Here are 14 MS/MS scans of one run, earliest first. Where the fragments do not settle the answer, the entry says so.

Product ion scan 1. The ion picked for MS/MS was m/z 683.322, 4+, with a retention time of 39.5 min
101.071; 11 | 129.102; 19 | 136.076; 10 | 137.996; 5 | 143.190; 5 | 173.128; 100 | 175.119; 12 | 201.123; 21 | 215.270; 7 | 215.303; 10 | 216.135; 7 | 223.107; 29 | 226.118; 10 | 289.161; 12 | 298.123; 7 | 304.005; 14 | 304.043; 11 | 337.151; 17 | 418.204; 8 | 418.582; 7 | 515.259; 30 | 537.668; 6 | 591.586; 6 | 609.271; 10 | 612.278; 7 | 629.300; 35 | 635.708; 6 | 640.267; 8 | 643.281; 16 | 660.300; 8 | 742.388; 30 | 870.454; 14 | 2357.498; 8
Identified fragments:
175.119,y1
418.204,y3
515.259,y4
629.300,y5
742.388,y6
870.454,y7
226.118,b2
612.278,y5-NH3
337.151,b3-NH3
609.271,b11-NH3²⁺
101.071,a1
Top candidate: QPQPTQDSHTNPQTNNAQINPNER selected as M+1, highly likely, 85%

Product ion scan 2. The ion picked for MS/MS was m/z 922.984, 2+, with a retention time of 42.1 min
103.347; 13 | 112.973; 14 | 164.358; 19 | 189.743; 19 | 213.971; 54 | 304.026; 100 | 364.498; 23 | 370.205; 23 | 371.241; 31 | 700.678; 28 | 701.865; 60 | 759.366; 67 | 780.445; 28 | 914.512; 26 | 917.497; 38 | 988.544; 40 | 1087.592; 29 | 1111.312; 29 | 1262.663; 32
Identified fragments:
371.241,y3
780.445,y7
917.497,y8
988.544,y9
1087.592,y10
701.865,y13²⁺
759.366,y14²⁺
Top candidate: LTLN[Deamidated]GEEVAHGSKHPVR, highly likely, 90%

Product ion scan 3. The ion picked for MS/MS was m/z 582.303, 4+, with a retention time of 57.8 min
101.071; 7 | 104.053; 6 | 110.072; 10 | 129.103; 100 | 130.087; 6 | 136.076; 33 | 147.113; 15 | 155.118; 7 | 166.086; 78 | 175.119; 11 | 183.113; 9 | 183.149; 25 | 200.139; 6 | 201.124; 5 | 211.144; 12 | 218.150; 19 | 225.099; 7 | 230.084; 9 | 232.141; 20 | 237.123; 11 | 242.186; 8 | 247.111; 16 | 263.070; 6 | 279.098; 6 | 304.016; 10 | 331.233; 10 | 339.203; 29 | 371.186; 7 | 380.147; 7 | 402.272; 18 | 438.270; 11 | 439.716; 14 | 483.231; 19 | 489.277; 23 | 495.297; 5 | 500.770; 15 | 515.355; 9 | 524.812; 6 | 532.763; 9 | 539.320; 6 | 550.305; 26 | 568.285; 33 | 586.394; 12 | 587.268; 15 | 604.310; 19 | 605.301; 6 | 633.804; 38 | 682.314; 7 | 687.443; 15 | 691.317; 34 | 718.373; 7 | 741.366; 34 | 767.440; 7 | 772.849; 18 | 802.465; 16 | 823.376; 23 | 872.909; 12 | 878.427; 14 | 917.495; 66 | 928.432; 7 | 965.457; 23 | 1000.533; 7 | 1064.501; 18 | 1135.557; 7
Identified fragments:
175.119,y1
232.141,y2
489.277,y4
604.310,y5
741.366,y6
371.186,y6²⁺
878.427,y7
439.716,y7²⁺
965.457,y8
483.231,y8²⁺
1135.557,y10
568.285,y10²⁺
633.804,y11²⁺
691.317,y12²⁺
772.849,y13²⁺
823.376,y14²⁺
872.909,y15²⁺
242.186,b2
682.314,y12-H2O²⁺
928.432,y16-NH3²⁺
218.150,b4-NH3²⁺
183.113,int VT-H2O
183.149,int PL-CO
201.124,int VT
211.144,int PL
225.099,int SH
279.098,int YD
339.203,int PLQ
380.147,int TYD
438.270,int PLQV
539.320,int PLQVT
101.071,imm(Q)
104.053,imm(M)
110.072,imm(H)
136.076,imm(Y)
Top candidate: IKPLQVTYDMGISHHDKEGR selected as M+2, almost certain, 99%

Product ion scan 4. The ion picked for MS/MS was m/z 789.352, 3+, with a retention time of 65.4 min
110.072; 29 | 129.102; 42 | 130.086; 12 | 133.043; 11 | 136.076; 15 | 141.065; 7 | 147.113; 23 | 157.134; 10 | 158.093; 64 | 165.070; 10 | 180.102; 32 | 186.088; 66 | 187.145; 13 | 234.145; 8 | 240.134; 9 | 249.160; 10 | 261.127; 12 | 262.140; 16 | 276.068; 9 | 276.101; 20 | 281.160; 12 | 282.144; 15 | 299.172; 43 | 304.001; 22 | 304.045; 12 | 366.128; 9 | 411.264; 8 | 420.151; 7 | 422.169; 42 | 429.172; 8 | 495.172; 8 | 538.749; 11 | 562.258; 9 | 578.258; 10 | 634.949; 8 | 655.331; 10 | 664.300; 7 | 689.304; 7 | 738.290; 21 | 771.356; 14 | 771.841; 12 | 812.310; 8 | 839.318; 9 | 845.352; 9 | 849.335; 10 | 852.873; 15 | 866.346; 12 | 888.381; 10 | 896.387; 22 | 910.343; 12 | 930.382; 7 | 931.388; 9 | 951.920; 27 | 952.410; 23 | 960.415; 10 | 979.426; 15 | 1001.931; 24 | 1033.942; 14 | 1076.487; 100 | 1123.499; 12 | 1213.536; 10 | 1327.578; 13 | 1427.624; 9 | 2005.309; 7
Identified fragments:
147.113,y1
262.140,y2
422.169,y3
261.127,y4²⁺
578.258,y5
738.290,y6
866.346,y7
979.426,y8
1076.487,y9
538.749,y9²⁺
1213.536,y10
1327.578,y11
664.300,y11²⁺
771.356,y13²⁺
852.873,y14²⁺
896.387,y15²⁺
960.415,y16²⁺
1033.942,y17²⁺
186.088,b2
299.172,b3
129.102,y1-H2O
130.086,y1-NH3
849.335,y7-NH3
951.920,y16-NH3²⁺
281.160,b3-H2O
282.144,b3-NH3
429.172,b4-NH3
158.093,a2
276.101,int M[Oxidation]Q
366.128,int SYD
110.072,imm(H)
133.043,imm(C(cam))
136.076,imm(Y)
Top candidate: NAIM[Oxidation]QSYDVNHPLQC[Carbamidomethyl]GVC[Carbamidomethyl]DK selected as M+1, almost certain, 99%

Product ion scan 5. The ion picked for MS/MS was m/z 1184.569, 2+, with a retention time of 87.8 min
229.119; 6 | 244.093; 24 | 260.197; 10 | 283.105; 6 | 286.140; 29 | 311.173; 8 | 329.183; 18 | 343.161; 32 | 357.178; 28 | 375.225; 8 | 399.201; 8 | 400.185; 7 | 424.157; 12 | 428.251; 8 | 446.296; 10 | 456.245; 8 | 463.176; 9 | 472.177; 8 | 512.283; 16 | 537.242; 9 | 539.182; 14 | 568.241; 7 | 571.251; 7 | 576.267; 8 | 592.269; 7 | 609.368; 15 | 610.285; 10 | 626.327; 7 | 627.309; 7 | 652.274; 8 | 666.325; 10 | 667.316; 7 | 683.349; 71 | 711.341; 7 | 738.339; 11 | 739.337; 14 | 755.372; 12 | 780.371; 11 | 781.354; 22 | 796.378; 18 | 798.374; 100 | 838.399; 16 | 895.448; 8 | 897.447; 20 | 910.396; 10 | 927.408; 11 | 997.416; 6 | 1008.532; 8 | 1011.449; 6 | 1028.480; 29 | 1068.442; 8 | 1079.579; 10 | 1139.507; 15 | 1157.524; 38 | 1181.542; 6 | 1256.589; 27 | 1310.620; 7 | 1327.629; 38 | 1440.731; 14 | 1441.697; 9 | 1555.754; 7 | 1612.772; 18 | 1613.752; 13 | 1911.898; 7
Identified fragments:
260.197,y2
375.225,y3
512.283,y4
626.327,y5
683.349,y6
798.374,y7
897.447,y8
1028.480,y9
1157.524,y10
1256.589,y11
1327.629,y12
1440.731,y13
1555.754,y14
1612.772,y15
1911.898,y18
229.119,b2
286.140,b3
357.178,b4
456.245,b5
627.309,b7
755.372,b8
927.408,b10
666.325,y6-NH3
780.371,y7-H2O
781.354,y7-NH3
1011.449,y9-NH3
1139.507,y10-H2O
1310.620,y12-NH3
610.285,b7-NH3
738.339,b8-NH3
910.396,b10-NH3
329.183,a4
428.251,a5
244.093,int DGA
343.161,int DGAV
399.201,int VGNQ
424.157,int N[Deamidated]GNH
739.337,b8-NH3 13C
Top candidate: IDGAVGNQGDIAVEMVN[Deamidated]GNHDLK selected as M+1, highly likely, 90%

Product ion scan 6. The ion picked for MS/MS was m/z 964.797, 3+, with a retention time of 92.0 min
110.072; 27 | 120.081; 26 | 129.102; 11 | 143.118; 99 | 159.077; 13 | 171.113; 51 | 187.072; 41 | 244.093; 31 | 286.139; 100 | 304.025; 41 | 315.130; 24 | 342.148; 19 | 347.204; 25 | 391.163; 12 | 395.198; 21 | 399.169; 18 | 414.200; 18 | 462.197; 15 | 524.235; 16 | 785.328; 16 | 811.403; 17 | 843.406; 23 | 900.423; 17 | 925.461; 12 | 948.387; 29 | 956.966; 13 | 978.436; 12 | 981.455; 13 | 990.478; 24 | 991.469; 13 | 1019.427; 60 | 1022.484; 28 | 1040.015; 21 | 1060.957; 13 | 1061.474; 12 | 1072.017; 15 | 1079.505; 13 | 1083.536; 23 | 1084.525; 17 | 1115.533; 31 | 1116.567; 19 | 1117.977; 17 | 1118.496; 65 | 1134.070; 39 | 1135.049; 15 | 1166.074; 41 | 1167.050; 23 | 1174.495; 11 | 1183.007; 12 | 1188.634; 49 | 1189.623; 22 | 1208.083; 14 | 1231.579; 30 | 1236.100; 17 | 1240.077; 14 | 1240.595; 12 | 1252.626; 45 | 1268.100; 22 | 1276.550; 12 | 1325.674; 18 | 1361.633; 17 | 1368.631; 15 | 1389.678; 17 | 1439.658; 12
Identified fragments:
395.198,y3
524.235,y4
1252.626,y10
1389.678,y11
900.423,y15²⁺
956.966,y16²⁺
1022.484,y17²⁺
1072.017,y18²⁺
1115.533,y19²⁺
1268.100,y22²⁺
171.113,b2
286.139,b3
414.200,b5
129.102,y1-H2O
991.469,y8-NH3
1040.015,y18-CH4SO²⁺
1083.536,y19-CH4SO²⁺
1236.100,y22-CH4SO²⁺
1240.077,b23-H2O²⁺
1240.595,b23-NH3²⁺
143.118,a2
159.077,int AS
187.072,int DA
244.093,int EN
391.163,int DAGF
110.072,imm(H)
120.081,imm(F)
Top candidate: AVDAGFTSVMIDASHHPFKENLEM[Oxidation]TK selected as M+1, almost certain, 99%

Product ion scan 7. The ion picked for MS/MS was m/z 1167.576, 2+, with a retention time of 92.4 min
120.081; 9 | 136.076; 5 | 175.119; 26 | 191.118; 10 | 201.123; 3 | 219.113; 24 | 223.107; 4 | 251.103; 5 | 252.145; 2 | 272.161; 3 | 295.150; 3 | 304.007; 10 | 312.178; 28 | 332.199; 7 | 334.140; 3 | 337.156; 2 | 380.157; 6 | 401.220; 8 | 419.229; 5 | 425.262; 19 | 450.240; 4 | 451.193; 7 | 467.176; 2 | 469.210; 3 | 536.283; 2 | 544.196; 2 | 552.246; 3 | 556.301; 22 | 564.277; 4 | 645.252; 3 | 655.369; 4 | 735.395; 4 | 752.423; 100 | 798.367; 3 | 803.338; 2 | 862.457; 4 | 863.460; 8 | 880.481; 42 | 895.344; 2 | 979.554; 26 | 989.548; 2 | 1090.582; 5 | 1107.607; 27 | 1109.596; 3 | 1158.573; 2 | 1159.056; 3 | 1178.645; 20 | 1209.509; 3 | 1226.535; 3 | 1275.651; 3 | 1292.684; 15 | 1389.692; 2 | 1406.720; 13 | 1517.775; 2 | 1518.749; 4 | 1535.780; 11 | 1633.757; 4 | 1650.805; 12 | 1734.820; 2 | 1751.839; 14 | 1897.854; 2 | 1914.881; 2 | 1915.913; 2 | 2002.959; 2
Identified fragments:
175.119,y1
312.178,y2
425.262,y3
556.301,y4
655.369,y5
752.423,y6
880.481,y7
979.554,y8
1107.607,y9
1178.645,y10
1292.684,y11
1406.720,y12
1535.780,y13
1650.805,y14
1751.839,y15
219.113,b2
332.199,b3
419.229,b4
798.367,b7
1226.535,b11
295.150,y2-NH3
735.395,y6-NH3
863.460,y7-NH3
1090.582,y9-NH3
1275.651,y11-NH3
1389.692,y12-NH3
1517.775,y13-H2O
1518.749,y13-NH3
1633.757,y14-NH3
1734.820,y15-NH3
401.220,b4-H2O
564.277,b5-H2O
1209.509,b11-NH3
191.118,a2
201.123,int LS
223.107,int SY-CO
251.103,int SY
272.161,int ALS
467.176,int SYTD
120.081,imm(F)
136.076,imm(Y)
Top candidate: FALSYTDENNAQVQPVMIHR selected as M+1, almost certain, 99%

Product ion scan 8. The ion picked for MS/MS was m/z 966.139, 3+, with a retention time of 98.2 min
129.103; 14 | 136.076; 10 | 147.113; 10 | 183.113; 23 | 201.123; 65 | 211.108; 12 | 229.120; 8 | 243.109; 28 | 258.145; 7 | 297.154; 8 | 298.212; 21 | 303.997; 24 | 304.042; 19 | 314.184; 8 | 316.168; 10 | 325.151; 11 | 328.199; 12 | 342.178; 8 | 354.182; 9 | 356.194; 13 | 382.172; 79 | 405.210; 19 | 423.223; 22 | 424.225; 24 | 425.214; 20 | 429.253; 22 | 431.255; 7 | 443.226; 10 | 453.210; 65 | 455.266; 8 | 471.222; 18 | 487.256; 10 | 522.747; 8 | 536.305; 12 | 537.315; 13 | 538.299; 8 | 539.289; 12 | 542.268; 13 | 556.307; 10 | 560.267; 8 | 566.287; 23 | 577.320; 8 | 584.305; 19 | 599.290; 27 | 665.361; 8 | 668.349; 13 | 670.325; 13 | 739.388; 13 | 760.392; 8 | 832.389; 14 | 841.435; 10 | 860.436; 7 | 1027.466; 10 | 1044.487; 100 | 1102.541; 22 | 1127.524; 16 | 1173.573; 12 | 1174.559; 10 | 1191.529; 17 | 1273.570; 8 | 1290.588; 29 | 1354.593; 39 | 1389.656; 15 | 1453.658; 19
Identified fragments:
147.113,y1
405.210,y4
542.268,y5
599.290,y6
670.325,y7
1044.487,y10
522.747,y10²⁺
1191.529,y11
1354.593,y12
1453.658,y13
229.120,b2
471.222,b6
584.305,b7
129.103,y1-H2O
1027.466,y10-NH3
1127.524,y11-CH4SO
1290.588,y12-CH4SO
1389.656,y13-CH4SO
832.389,y15-NH3²⁺
211.108,b2-H2O
325.151,b4-H2O
382.172,b5-H2O
453.210,b6-H2O
566.287,b7-H2O
665.361,b8-H2O
201.123,a2
258.145,a3
443.226,a6
556.307,a7
243.109,int GGGA
136.076,imm(Y)
Top candidate: EVGGGAIVSLSSTGNLVYM[Oxidation]PNYAGHGNSK selected as M+1, highly likely, 90%

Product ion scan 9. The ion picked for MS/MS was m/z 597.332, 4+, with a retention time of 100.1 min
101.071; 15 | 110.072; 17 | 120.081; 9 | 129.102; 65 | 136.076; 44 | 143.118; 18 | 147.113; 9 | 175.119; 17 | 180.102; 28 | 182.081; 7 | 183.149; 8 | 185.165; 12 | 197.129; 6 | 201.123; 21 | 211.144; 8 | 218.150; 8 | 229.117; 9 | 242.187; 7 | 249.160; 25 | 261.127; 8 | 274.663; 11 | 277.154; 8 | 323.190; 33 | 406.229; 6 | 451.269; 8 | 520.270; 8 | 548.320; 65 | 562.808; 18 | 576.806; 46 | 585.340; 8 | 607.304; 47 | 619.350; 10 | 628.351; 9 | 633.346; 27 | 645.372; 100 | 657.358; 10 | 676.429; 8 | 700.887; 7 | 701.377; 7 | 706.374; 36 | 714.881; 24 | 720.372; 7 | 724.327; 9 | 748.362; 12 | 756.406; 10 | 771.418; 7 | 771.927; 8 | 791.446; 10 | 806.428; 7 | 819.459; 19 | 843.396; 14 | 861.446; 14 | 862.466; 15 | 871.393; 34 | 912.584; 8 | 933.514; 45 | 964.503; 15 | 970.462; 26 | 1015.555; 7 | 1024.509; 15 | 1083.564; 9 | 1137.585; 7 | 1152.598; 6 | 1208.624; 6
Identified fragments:
175.119,y1
451.269,y3
548.320,y4
274.663,y4²⁺
645.372,y5
323.190,y5²⁺
277.154,b2
1015.555,b9
1152.598,b10
576.806,b10²⁺
633.346,b11²⁺
714.881,b12²⁺
771.418,b13²⁺
628.351,y5-NH3
756.406,y6-NH3
706.374,b12-NH3²⁺
862.466,b15-NH3²⁺
249.160,a2
183.149,int PL-CO
201.123,int VE-CO
211.144,int PL
229.117,int VE
242.187,int LK
101.071,imm(Q)
110.072,imm(H)
136.076,imm(Y)
771.927,b13²⁺ 13C
Top candidate: YLKPLVEN[Deamidated]GHIYIAQPPLYR selected as M+1, highly likely, 85%

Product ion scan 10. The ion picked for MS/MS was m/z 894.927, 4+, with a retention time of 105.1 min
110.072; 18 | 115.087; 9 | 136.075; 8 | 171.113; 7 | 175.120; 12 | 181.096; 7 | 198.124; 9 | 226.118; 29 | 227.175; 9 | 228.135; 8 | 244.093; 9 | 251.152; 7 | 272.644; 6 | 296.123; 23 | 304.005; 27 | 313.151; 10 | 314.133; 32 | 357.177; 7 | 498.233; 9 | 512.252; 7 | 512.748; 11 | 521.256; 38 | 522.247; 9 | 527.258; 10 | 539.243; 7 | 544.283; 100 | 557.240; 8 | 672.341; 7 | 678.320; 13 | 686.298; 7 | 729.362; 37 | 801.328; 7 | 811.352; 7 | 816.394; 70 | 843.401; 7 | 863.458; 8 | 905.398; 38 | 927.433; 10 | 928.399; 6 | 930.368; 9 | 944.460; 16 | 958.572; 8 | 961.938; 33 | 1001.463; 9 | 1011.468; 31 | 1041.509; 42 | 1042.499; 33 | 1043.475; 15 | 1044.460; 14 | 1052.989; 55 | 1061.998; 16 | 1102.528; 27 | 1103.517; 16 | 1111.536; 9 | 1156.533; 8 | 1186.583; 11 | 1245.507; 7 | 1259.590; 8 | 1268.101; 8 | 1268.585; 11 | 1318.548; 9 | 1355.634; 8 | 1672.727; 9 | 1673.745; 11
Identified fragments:
175.120,y1
544.283,y5
272.644,y5²⁺
672.341,y6
729.362,y7
816.394,y8
944.460,y9
1041.509,y10
521.256,y10²⁺
1156.533,y11
557.240,b5
686.298,b6
801.328,b7
930.368,b8
1245.507,b11
1672.727,b15
905.398,b16²⁺
961.938,b17²⁺
1011.468,b18²⁺
1061.998,b19²⁺
1111.536,b20²⁺
1268.101,b23²⁺
527.258,y5-NH3
927.433,y9-NH3
512.252,y10-H2O²⁺
512.748,y10-NH3²⁺
539.243,b5-H2O
1052.989,b19-H2O²⁺
1102.528,b20-H2O²⁺
1259.590,b23-NH3²⁺
171.113,int VA
198.124,int PQ-CO
226.118,int PQ
251.152,int HI
296.123,int PTD-H2O
313.151,int PQS
314.133,int PTD
357.177,int QEV
498.233,int PQSGQ
110.072,imm(H)
136.075,imm(Y)
Top candidate: YQAGHEDEIMAQEVAHIVTVPTDPQSGQPSGQR selected as M+1, almost certain, 99%

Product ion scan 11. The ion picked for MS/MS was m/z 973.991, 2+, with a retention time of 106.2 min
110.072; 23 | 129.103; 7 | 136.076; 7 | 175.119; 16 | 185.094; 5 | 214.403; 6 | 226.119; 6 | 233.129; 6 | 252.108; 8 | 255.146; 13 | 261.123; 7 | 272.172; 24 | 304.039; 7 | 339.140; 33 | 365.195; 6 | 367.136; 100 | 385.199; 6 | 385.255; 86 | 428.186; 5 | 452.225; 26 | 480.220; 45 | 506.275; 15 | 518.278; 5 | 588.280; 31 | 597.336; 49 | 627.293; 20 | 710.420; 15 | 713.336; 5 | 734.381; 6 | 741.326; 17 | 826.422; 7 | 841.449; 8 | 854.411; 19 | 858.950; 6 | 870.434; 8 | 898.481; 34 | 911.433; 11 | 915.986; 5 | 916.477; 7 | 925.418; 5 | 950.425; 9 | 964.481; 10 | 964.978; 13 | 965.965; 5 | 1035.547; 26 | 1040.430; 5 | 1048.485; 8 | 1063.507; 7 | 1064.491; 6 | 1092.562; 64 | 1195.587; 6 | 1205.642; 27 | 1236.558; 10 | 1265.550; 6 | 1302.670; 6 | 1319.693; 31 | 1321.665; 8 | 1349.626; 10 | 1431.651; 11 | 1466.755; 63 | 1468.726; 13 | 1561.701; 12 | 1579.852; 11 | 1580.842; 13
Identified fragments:
175.119,y1
272.172,y2
385.255,y3
597.336,y5
710.420,y6
841.449,y7
898.481,y8
1035.547,y9
518.278,y9²⁺
1092.562,y10
1205.642,y11
1319.693,y12
1466.755,y13
1579.852,y14
858.950,y15²⁺
915.986,y17²⁺
367.136,b4
480.220,b5
627.293,b6
741.326,b7
854.411,b8
911.433,b9
1048.485,b10
1236.558,b12
1349.626,b13
1561.701,b15
255.146,y2-NH3
1302.670,y12-NH3
339.140,a4
452.225,a5
713.336,a7
826.422,a8
964.481,parent-H2O²⁺
964.978,parent-NH3²⁺
252.108,int GGH
365.195,int GGHI
110.072,imm(H)
1580.842,y14 13C
Top candidate: DGGHIFNLGHGMLPDLPR selected as M+1, almost certain, 99%

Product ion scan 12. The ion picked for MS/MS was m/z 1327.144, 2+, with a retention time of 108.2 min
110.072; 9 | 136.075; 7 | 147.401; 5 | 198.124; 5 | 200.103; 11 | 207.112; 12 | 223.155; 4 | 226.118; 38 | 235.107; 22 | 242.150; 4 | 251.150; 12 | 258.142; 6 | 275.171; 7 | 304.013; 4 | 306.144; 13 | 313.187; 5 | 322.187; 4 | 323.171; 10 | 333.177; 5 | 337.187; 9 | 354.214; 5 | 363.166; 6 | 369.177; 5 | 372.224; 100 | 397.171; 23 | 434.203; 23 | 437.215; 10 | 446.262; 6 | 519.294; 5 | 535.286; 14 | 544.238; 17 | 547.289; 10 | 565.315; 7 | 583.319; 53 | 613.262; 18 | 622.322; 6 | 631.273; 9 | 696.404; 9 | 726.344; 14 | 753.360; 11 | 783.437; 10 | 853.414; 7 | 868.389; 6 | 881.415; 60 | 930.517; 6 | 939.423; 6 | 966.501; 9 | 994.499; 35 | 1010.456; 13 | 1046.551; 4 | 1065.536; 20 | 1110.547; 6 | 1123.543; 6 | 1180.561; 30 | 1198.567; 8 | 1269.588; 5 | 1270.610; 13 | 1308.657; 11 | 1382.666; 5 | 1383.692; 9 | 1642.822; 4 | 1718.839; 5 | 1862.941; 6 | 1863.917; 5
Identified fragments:
275.171,y2
372.224,y3
535.286,y4
622.322,y5
753.360,y6
868.389,y7
939.423,y8
1010.456,y9
1123.543,y10
1270.610,y11
1383.692,y12
1718.839,y15
235.107,b2
306.144,b3
434.203,b4
547.289,b5
1269.588,b12
1382.666,b13
1642.822,b15
258.142,y2-NH3
354.214,y3-H2O
1180.561,b22-H2O²⁺
207.112,a2
519.294,a5
198.124,int PQ-CO
200.103,int AQ
223.155,int HL-CO
226.118,int PQ
242.150,int QI
251.150,int HL
313.187,int AQI
363.166,int YAQ
110.072,imm(H)
136.075,imm(Y)
Top candidate: AYAQIQN[Deamidated]GSPTHLFIAADMSYPQK selected as M+1, more likely than not, 80%; AYAQIQ[Deamidated]NGSPTHLFIAADMSYPQK selected as M+1, less likely, 10%

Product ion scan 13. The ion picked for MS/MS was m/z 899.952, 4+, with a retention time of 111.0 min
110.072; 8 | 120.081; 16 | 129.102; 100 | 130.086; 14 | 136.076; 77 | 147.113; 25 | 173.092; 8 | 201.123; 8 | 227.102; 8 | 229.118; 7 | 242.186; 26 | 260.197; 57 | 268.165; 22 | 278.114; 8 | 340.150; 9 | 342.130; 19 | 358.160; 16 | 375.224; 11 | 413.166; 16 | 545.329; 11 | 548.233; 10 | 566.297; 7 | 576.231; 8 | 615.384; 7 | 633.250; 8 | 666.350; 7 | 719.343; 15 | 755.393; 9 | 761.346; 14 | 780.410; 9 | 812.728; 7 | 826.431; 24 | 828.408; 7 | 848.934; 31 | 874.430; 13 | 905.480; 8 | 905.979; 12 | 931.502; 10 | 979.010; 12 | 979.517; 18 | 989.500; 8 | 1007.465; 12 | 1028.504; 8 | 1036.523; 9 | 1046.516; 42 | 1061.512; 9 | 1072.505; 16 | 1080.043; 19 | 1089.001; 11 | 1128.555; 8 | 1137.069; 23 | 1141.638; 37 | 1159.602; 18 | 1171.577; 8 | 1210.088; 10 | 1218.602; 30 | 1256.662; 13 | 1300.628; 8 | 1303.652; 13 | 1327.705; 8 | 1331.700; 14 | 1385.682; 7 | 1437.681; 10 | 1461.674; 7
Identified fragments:
147.113,y1
260.197,y2
375.224,y3
545.329,y5
1331.700,y11
666.350,y11²⁺
780.410,y13²⁺
848.934,y14²⁺
566.297,y14³⁺
905.480,y15²⁺
979.010,y16²⁺
1036.523,y17²⁺
1080.043,y18²⁺
1137.069,y19²⁺
1218.602,y20²⁺
812.728,y20³⁺
1303.652,y22²⁺
173.092,b2
755.393,b7
826.431,b8
989.500,b9
1046.516,b10
1159.602,b11
129.102,y1-H2O
130.086,y1-NH3
242.186,y2-H2O
931.502,y8-H2O
1061.512,y9-NH3
1128.555,y19-NH3²⁺
1210.088,y20-NH3²⁺
268.165,b3-H2O
1028.504,b10-H2O
201.123,int EV-CO
227.102,int PE
229.118,int EV
278.114,int YN
342.130,int PED
413.166,int PEDA
576.231,int PEDAY
633.250,int PEDAYG
110.072,imm(H)
120.081,imm(F)
136.076,imm(Y)
905.979,y15²⁺ 13C
979.517,y16²⁺ 13C
Top candidate: ATIKPEDAYGIYNSDFIHEVPREQFEGIDLK selected as M+2, almost certain, 99%

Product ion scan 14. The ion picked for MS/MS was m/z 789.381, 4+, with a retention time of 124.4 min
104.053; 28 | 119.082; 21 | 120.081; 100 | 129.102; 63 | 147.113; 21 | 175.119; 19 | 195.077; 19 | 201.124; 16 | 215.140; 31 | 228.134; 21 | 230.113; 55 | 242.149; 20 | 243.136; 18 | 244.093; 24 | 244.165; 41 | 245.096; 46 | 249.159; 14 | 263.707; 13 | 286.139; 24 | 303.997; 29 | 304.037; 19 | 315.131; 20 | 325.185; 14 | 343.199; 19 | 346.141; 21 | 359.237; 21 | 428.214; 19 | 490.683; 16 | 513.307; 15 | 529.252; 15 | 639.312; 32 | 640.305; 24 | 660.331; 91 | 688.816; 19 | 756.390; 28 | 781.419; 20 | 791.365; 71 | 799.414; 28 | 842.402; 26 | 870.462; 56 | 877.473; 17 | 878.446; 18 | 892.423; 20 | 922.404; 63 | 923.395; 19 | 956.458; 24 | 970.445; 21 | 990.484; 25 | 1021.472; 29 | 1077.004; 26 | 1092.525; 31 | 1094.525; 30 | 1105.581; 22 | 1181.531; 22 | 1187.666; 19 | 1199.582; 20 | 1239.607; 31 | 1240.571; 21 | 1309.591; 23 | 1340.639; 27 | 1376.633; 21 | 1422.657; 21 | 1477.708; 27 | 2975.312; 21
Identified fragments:
175.119,y1
359.237,y3
660.331,y6
791.365,y7
922.404,y8
1021.472,y9
1092.525,y10
1239.607,y11
1340.639,y12
1477.708,y13
1077.004,y19²⁺
230.113,b2
343.199,b3
756.390,b7
325.185,b3-H2O
639.312,b6-H2O
640.305,b6-NH3
215.140,int TL
242.149,int QL
244.093,int QD
245.096,int PM[Oxidation]
286.139,int DAV
315.131,int QDA
346.141,int PM[Oxidation]T
428.214,int LQDA
104.053,imm(M)
120.081,imm(F)
Top candidate: TQLQDAVPM[Oxidation]TLGQEFHTFAVMMGEDIAR selected as M+2, almost certain, 98%

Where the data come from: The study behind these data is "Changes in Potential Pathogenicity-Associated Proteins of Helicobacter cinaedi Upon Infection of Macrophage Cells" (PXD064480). The sample comes from Helicobacter cinaedi CCUG 18818 = ATCC BAA-847. Proteome of Helicobacter cinaedi strain BAA-847 was profiled under standard culture conditions and after 24 h infection of M1-type macrophages derived from donor blood, to find proteins linked to pathogenicity and foam cell formation. The sample: strain: ATCC BAA-847. The digesting enzyme was trypsin. The measurements were made on Q Exactive HF.